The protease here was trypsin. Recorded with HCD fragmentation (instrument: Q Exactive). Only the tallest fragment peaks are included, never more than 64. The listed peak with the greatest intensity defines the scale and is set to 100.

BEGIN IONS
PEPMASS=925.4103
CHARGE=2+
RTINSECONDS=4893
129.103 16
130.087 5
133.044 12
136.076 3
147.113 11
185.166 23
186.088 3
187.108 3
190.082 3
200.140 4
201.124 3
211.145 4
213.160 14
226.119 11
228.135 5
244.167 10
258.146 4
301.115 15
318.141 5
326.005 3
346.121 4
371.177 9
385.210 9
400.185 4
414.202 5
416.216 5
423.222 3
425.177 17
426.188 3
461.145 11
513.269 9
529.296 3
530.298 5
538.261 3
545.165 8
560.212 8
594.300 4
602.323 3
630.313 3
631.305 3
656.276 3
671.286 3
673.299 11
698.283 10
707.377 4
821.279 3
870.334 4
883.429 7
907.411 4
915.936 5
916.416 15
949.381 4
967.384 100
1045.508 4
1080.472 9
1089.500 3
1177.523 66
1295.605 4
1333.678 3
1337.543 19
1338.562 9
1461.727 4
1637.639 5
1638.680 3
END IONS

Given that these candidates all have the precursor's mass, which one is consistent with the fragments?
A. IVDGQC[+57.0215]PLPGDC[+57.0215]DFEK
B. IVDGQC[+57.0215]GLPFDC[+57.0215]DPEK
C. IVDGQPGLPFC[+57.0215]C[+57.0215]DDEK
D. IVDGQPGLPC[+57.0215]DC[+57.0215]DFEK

Chosen: A (IVDGQC[+57.0215]PLPGDC[+57.0215]DFEK). The counts of b and y ions that match are 15 for A, 8 for B, 6 for C and 9 for D.

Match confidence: 0.90
Identified fragments: 129.10: y1-H2O; 130.09: y1-NH3; 133.04: imm(C(cam)); 147.11: y1; 185.17: a2; 186.09: int GQ; 211.15: int PL; 213.16: b2; 258.15: y2-H2O; 301.12: int DGQ; 346.12: int GQC[+57.0215]; 371.18: int C[+57.0215]PL; 385.21: b4; 400.19: int VDGQ; 423.22: y3; 461.15: int DGQC[+57.0215]; 513.27: b5; 538.26: y4; 545.17: int PGDC[+57.0215]D; 656.28: b6-NH3; 673.30: b6; 698.28: y5; 870.33: y7; 883.43: b8; 916.42: parent-H2O++; 949.38: y8-H2O; 967.38: y8; 1080.47: y9; 1177.52: y10; 1337.54: y11; 1637.64: y14